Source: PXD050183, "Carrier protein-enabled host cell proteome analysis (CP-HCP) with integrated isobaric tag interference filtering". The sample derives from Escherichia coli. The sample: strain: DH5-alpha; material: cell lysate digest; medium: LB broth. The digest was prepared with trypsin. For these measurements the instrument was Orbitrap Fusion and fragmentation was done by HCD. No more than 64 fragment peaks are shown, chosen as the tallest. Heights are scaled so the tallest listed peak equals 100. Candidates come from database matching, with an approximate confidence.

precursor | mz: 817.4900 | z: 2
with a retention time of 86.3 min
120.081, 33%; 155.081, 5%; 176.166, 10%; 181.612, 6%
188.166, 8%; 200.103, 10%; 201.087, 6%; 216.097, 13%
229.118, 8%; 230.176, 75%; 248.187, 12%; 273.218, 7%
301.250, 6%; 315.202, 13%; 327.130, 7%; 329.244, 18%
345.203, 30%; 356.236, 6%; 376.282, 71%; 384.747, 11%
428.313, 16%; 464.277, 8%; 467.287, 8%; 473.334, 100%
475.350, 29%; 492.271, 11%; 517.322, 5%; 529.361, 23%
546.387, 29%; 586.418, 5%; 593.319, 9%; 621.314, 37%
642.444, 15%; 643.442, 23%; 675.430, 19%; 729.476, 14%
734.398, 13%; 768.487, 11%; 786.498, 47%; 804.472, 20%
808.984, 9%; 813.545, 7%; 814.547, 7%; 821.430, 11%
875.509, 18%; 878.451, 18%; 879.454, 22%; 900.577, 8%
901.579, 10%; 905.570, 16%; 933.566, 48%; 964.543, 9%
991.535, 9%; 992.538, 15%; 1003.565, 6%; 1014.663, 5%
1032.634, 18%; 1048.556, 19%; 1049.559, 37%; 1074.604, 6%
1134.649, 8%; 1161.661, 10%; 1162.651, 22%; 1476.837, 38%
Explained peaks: 120.081: imm F, 345.203: b1, 376.282: y1, 464.277: a2, 473.334: y2, 492.271: b2, 586.418: y3, 593.319: a3, 621.314: b3, 643.442: y4, 734.398: b4, 808.984: precursor-NH3²⁺, 813.545: y6, 814.547: y6 iso1, 821.430: b5, 878.451: b6, 900.577: y7, 991.535: b7, 1048.556: b8, 1161.661: b9
Suggested sequence: [+229.1629]-DFELSGIGLPK[+229.1629], high, 99%
Mods: a TMT 6/10/11-plex tag on the N-terminus and a TMT 6/10/11-plex tag on K11
Calculated mass: 1632.9493 Da
Precursor error: +9.9 ppm
Matched intensity: 37%
Bonds covered: 10 of 10
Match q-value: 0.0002
Observed mass: 1632.965 Da
Residues the ladder does not order: none
Likely interfering peptide: [+229.1629]-VVTLSGFVESQAQAEEAVK[+229.1629], 3+, precursor 817.46. Ions: 428.313: b2, 475.350: y2, 529.361: b3, 546.387: y3, 642.444: b4, 675.430: y4, 729.476: b5, 786.498: b6, 804.472: y5, 875.509: y6, 933.566: b7, 1003.565: y7, 1032.634: b8, 1074.604: y8